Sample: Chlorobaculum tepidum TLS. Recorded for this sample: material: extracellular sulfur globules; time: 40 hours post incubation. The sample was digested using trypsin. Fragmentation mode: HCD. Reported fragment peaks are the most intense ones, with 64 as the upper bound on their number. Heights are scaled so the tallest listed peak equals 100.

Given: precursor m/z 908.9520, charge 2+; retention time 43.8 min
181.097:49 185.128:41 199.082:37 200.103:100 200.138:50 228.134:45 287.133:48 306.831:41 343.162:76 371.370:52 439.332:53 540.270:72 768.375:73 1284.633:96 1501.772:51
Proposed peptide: QASFVGSTSALLDYTEK (90%)
Mods: none | Elemental formula: C80H125N19O29 | Calculated mass: 1815.8891 Da | Mass error: +0.2 ppm | Explained intensity: 49% | Cleavages seen: 5 of 16 | Precursor neutral mass: 1815.889 Da
Fragment matches:
AL internal: 185.128
b2: 200.103
b3: 287.133
y4: 540.270
y6: 768.375
y12: 1284.633